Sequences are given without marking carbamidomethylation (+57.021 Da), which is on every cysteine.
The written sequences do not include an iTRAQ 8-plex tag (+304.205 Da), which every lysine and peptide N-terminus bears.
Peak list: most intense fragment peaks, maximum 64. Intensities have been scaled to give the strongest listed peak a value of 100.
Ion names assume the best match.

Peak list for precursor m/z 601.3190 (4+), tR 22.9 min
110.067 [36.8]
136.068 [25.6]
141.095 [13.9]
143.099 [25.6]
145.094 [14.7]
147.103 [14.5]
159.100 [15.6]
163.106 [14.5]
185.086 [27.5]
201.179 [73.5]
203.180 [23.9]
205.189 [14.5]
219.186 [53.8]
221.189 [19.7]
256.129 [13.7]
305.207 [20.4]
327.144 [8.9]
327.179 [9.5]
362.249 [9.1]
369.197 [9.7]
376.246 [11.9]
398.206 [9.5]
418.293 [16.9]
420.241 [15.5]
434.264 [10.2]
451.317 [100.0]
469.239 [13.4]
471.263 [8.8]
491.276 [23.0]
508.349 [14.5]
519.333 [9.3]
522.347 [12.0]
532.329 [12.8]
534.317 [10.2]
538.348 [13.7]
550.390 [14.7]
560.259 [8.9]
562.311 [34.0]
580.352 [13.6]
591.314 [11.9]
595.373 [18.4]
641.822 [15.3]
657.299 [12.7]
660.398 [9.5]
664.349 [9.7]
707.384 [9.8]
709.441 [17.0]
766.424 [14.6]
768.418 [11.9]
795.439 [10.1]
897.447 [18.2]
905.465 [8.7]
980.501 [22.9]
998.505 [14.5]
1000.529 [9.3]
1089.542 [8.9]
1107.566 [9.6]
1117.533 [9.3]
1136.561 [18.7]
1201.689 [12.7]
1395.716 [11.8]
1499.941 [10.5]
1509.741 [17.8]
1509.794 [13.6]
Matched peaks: 451.317 is y1, 508.349 is y2, 595.373 is y3, 491.276 is b2, 562.311 is b3, 897.447 is b6, 998.505 is b7, 641.822 is b9++, 1395.716 is b10, 1509.741 is b11, 1117.533 is b8-H2O, 534.317 is a3
Candidate sequences: {"GEAFGMTHFINPSNSGK": "99%"}
Mods: only the fixed ones
Elemental formula: C92[13C]14H164N28[15N]2O31S
Explained intensity: 26%
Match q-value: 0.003
Source protein: Enoyl reductase (ER) domain-containing protein (Ahy_B03g067565, A0A445A786)
Organism: Arachis hypogaea
Observed mass: 2401.247 Da

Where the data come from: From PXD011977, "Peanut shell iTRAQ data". Organism of origin: Arachis hypogaea. enzyme=trypsin. MS used: TripleTOF 5600.